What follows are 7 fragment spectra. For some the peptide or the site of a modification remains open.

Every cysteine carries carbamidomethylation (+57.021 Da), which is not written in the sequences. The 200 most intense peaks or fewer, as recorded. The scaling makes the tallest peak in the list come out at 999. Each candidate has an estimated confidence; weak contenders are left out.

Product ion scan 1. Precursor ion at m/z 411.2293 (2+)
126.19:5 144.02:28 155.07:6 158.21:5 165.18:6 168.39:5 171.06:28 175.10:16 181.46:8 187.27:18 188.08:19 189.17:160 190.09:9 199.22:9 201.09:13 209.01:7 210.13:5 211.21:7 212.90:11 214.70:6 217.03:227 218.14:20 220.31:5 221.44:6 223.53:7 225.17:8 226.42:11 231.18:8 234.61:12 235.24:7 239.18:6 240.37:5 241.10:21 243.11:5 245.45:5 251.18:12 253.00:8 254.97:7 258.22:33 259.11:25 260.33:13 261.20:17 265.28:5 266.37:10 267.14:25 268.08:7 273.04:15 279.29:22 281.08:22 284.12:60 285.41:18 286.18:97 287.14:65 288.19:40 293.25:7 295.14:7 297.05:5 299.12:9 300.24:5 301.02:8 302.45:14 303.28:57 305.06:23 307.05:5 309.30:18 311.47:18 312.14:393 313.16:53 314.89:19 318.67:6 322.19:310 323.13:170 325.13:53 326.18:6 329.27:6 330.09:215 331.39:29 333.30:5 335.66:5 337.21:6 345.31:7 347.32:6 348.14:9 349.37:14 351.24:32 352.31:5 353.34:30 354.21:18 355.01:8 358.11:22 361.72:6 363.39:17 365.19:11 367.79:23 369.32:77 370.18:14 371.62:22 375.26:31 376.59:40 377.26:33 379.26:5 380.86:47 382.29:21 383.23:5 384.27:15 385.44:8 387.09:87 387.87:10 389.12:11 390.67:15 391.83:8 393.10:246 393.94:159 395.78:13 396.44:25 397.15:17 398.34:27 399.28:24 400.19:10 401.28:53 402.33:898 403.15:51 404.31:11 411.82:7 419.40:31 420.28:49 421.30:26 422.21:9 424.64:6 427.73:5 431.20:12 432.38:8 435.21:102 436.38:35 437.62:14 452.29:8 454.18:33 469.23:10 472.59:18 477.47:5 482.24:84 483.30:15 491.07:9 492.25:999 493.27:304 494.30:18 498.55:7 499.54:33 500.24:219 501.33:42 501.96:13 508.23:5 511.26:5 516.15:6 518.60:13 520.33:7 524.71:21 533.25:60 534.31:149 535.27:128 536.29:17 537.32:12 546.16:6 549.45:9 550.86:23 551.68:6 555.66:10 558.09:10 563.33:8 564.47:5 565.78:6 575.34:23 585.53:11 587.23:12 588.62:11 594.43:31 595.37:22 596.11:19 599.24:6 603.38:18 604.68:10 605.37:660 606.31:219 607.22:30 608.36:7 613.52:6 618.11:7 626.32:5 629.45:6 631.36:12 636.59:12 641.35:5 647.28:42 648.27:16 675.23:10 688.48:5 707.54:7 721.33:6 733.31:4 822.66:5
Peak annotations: 322.19 -> y(2) +FR, 435.21 -> y(3) +I, 492.25 -> y(4) +G, 605.37 -> y(5) +L, 217.03 -> b(2) +DT, 330.09 -> b(3) +L, 387.09 -> b(4) +G, 500.24 -> b(5) +I, 647.28 -> b(6) +F, 312.14 -> b(3)-H2O, 482.24 -> b(5)-H2O, 189.17 -> a(2), 402.33 -> p-H2O++, 436.38 -> y(3) 13C, 483.30 -> b(5)-H2O 13C, 493.27 -> y(4) 13C, 501.33 -> b(5) 13C, 606.31 -> y(5) 13C, 648.27 -> b(6) 13C
Sequence: DTLGIFR - 0.90
Calculated monoisotopic mass: 820.4443 Da
Bonds covered: 5 of 6
Protein match: serine--tRNA ligase (KP509_02G103200, A0A8T2VCU7)
Organism: Ceratopteris richardii
Order not fixed by the main ion series: D1-T2

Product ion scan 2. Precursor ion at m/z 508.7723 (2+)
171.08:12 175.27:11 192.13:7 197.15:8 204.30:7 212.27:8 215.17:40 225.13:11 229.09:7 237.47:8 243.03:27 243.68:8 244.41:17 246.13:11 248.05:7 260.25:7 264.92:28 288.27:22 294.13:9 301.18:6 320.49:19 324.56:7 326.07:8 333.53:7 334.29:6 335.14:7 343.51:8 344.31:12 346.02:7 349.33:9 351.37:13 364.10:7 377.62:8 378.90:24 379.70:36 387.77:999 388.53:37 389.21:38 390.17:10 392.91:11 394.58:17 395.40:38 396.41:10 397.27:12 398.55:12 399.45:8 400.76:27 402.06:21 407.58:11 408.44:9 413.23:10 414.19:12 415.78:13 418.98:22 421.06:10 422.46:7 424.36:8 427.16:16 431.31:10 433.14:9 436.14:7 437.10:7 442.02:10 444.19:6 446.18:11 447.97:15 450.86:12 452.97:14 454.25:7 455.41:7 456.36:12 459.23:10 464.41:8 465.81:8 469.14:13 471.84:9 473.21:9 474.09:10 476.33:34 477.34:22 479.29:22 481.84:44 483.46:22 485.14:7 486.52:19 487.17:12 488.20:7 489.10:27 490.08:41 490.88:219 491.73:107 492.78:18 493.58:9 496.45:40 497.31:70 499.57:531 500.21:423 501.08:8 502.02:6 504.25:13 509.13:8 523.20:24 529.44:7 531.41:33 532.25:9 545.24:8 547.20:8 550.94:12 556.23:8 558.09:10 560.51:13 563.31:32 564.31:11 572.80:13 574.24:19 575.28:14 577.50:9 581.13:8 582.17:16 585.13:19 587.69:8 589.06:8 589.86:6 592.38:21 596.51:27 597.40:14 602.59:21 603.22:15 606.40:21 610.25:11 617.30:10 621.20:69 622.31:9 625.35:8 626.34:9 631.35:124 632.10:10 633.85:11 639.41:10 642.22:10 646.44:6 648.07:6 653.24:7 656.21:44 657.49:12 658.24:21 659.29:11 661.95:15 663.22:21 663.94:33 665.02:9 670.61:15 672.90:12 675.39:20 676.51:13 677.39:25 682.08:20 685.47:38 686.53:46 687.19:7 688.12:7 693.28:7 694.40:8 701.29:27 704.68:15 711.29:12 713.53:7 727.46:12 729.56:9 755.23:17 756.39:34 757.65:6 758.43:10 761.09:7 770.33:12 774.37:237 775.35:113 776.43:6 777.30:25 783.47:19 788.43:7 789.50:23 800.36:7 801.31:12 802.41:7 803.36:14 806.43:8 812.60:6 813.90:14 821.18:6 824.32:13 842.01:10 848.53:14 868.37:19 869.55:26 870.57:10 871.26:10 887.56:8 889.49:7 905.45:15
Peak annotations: 288.27 -> y(2) +LR, 389.21 -> y(3) +T, 476.33 -> y(4) +S, 563.31 -> y(5) +S, 677.39 -> y(6) +N, 774.37 -> y(7) +P, 387.77 -> y(7)++, 243.03 -> b(2) +EL, 756.39 -> y(7)-H2O, 869.55 -> y(8)-H2O, 523.20 -> b(5)-H2O, 215.17 -> a(2), 499.57 -> p-H2O++, 390.17 -> y(3) 13C, 564.31 -> y(5) 13C, 775.35 -> y(7) 13C, 870.57 -> y(8)-H2O 13C
Sequence: ELPNSSTLR - 0.90
Calculated monoisotopic mass: 1015.5298 Da
Bonds covered: 6 of 8
Protein match: DNA damage-inducible protein 1 (KP509_16G001200, A0A8T2SX11)
Organism: Ceratopteris richardii
Order not fixed by the main ion series: E1-L2, L8-R9

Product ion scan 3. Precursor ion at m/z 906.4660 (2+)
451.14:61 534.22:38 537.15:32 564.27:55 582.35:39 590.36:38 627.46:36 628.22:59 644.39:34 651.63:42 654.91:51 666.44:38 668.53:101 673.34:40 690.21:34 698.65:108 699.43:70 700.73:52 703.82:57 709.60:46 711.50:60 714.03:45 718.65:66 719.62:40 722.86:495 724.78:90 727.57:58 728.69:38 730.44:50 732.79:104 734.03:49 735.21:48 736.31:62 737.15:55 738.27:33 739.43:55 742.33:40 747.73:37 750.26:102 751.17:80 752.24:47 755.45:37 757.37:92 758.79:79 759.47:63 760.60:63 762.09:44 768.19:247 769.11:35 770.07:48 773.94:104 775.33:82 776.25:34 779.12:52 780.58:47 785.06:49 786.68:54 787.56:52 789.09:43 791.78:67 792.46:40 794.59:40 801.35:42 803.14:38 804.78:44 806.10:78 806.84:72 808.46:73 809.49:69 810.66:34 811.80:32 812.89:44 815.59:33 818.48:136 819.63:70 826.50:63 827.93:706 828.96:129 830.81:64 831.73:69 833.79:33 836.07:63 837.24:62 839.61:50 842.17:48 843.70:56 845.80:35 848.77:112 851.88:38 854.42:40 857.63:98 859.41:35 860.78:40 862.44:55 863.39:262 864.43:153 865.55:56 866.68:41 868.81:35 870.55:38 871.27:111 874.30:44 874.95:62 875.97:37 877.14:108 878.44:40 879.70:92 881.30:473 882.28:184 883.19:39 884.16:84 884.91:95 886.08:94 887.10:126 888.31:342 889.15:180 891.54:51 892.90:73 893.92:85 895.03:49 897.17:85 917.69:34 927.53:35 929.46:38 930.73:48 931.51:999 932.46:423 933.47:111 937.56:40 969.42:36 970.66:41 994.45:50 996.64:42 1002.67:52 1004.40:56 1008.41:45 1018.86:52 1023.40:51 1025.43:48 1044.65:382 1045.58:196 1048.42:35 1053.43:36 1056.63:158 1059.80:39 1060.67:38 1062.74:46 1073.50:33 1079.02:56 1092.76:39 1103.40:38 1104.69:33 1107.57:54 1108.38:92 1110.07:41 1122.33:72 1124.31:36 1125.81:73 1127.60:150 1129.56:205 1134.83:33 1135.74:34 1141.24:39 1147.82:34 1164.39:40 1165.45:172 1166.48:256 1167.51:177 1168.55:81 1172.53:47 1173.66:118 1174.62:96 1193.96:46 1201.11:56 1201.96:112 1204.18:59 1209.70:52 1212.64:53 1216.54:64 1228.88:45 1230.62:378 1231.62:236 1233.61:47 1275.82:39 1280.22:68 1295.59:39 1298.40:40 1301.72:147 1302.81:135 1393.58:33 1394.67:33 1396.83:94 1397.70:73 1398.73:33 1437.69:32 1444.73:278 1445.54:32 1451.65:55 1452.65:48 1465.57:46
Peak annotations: 931.51 -> y(9), 1044.65 -> y(10) +I, 1173.66 -> y(11) +E, 1230.62 -> y(12) +G, 1301.72 -> y(13) +A, 732.79 -> y(14)++ +Y, 768.19 -> b(7), 881.30 -> b(8) +I, 1295.59 -> b(12), 1212.64 -> y(12)-H2O, 750.26 -> b(7)-H2O, 863.39 -> b(8)-H2O, 769.11 -> b(7) 13C, 864.43 -> b(8)-H2O 13C, 882.28 -> b(8) 13C, 932.46 -> y(9) 13C, 1045.58 -> y(10) 13C, 1174.62 -> y(11) 13C, 1231.62 -> y(12) 13C, 1302.81 -> y(13) 13C
Sequence: MDTYAGEIPVAFVVTAK - 0.90
Calculated monoisotopic mass: 1810.9175 Da
Bonds covered: 7 of 16
Protein match: 4-coumarate--CoA ligase (KP509_12G038600, A0A8T2TK99)
Organism: Ceratopteris richardii
Order not fixed by the main ion series: M1-T3, P9-F12, V13-K17

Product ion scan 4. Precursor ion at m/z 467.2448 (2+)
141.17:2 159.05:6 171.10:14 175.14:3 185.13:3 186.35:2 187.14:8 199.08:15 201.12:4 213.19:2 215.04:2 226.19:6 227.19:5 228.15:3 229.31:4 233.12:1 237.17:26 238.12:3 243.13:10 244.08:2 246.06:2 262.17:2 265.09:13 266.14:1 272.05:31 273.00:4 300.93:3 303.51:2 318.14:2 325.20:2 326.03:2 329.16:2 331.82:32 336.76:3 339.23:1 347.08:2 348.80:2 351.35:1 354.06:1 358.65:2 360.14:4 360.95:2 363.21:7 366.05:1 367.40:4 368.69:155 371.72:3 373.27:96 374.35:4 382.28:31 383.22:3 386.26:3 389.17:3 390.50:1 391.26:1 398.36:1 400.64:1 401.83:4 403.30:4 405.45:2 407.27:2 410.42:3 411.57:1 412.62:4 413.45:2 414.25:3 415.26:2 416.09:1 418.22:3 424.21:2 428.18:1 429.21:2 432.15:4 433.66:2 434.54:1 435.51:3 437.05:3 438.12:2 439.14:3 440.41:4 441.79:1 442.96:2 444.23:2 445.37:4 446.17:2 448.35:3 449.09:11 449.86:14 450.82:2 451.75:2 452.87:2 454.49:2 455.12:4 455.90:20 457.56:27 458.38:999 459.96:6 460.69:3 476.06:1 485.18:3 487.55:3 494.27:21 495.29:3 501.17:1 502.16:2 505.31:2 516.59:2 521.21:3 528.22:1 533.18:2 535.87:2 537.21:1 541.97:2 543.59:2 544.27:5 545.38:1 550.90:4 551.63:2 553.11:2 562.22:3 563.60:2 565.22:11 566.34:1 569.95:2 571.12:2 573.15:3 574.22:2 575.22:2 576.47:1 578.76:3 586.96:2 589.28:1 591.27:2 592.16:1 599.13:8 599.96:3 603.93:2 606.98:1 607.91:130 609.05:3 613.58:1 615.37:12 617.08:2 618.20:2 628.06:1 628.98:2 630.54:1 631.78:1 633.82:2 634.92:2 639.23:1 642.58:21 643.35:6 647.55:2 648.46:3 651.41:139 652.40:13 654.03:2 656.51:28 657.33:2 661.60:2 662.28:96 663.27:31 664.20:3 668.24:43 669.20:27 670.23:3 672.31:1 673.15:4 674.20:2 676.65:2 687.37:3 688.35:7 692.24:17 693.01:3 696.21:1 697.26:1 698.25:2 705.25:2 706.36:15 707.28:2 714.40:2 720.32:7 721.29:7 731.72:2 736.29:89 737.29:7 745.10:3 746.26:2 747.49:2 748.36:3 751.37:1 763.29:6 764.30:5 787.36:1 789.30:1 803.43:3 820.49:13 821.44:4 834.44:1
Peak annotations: 494.27 -> y(4), 662.28 -> y(6) +PA, 331.82 -> y(6)++, 382.28 -> y(7)++ +T, 272.05 -> b(3) +IGT, 373.27 -> y(7)-H2O++, 458.38 -> p-H2O++, 495.29 -> y(4) 13C, 663.27 -> y(6) 13C
Sequence: IGTPAMTSR - 0.85
Calculated monoisotopic mass: 932.4750 Da
Bonds covered: 3 of 8
Order not fixed by the main ion series: I1-G2, P4-A5, M6-R9

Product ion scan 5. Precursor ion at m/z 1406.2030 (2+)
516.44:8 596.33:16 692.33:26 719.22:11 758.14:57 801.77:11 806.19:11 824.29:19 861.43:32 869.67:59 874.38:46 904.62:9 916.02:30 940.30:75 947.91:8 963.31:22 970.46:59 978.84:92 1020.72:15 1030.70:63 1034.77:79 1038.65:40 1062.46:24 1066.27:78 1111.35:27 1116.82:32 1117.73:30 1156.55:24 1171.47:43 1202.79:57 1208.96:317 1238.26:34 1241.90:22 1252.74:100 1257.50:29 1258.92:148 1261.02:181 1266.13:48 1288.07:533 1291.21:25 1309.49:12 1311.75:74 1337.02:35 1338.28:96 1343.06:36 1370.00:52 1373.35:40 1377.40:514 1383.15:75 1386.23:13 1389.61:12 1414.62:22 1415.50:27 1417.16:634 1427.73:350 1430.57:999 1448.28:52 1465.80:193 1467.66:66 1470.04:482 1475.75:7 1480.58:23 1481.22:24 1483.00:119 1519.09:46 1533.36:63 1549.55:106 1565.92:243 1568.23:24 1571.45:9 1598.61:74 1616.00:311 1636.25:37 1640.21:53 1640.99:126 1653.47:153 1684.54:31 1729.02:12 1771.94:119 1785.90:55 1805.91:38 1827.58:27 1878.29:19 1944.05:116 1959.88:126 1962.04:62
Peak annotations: no assignments
Sequence: no confident match

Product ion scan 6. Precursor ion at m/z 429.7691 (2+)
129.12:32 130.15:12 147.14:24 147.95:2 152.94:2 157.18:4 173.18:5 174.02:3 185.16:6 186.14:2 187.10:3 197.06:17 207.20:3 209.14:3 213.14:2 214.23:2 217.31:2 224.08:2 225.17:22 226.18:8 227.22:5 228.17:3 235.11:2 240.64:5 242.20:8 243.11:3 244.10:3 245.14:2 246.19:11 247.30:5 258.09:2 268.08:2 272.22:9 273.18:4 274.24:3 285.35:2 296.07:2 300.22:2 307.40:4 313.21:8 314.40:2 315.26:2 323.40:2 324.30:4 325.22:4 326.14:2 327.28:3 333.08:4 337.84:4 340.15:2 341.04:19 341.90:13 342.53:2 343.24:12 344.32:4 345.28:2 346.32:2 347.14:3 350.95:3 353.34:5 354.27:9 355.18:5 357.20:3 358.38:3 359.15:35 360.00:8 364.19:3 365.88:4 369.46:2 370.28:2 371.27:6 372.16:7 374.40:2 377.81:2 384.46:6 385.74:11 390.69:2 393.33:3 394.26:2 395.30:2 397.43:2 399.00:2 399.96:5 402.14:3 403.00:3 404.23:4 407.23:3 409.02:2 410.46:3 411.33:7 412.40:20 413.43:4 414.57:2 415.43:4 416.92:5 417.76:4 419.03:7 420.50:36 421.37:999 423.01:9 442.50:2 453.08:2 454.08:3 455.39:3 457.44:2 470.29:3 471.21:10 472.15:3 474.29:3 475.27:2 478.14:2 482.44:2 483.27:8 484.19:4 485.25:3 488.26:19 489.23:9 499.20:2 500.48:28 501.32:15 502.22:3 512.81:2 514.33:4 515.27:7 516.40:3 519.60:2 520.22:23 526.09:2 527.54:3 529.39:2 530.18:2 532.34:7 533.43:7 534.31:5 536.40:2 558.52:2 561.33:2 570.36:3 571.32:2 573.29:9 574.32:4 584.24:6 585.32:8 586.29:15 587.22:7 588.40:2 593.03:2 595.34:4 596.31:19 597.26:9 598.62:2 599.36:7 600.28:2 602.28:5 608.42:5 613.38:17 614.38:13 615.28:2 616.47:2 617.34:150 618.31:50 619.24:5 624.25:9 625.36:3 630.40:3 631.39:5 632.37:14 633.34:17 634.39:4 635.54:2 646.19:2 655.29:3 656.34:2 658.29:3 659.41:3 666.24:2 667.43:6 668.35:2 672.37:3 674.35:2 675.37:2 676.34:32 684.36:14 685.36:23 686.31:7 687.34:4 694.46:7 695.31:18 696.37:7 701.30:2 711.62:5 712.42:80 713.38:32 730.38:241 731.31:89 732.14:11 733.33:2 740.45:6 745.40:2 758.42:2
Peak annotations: 147.14 -> y(1) +K, 359.15 -> y(3) +LV, 617.34 -> y(5) +EE, 730.38 -> y(6) +I, 712.42 -> b(6), 129.12 -> y(1)-H2O, 225.17 -> b(2)-NH3, 360.00 -> y(3) 13C, 618.31 -> y(5) 13C, 731.31 -> y(6) 13C
Sequence: KIEELVK - 0.95
Calculated monoisotopic mass: 857.5222 Da
Bonds covered: 4 of 6
Order not fixed by the main ion series: L5-V6

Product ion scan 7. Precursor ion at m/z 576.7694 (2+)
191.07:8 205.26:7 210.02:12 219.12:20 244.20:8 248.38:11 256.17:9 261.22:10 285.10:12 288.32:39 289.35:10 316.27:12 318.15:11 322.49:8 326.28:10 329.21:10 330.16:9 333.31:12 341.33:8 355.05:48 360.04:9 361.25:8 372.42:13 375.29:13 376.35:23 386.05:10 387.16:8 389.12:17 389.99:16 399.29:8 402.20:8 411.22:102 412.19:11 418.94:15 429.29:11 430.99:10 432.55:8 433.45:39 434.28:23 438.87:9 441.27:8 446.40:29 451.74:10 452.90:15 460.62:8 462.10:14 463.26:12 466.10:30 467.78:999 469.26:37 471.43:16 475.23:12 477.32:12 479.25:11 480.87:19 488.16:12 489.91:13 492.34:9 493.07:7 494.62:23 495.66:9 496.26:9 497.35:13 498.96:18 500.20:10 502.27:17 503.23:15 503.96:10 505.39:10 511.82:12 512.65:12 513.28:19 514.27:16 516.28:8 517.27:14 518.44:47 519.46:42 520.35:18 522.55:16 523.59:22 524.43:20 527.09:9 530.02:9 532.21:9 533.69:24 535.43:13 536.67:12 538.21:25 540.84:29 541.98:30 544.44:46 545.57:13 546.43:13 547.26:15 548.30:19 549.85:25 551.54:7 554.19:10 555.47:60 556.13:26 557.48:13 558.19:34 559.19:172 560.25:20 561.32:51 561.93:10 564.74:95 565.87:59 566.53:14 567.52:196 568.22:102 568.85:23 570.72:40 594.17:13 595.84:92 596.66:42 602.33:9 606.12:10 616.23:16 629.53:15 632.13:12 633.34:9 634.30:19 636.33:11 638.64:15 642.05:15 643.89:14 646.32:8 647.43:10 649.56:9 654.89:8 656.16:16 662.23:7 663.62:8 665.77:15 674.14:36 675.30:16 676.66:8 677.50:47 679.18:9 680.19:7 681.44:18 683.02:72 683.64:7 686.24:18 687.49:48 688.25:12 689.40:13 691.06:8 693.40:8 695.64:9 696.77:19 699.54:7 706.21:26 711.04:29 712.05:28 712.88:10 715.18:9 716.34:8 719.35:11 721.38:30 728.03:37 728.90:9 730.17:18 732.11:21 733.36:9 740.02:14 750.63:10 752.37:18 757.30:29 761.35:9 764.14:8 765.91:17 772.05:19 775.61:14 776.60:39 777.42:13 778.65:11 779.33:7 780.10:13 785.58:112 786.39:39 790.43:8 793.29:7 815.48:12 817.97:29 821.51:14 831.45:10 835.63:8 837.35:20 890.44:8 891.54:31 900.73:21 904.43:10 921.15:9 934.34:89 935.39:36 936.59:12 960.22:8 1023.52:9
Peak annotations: 559.19 -> y(5), 837.35 -> y(7) +YD, 934.34 -> y(8) +P, 467.78 -> y(8)++, 219.12 -> b(2) +FA, 288.32 -> a(3), 567.52 -> p-H2O++, 560.25 -> y(5) 13C, 935.39 -> y(8) 13C
Sequence: FAPYDPETGR - 0.65

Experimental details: Material from Ceratopteris richardii was analysed. Proteolysis was carried out with trypsin. Data were collected on Orbitrap Fusion. The fragment scans are low resolution (about ±0.5 m/z).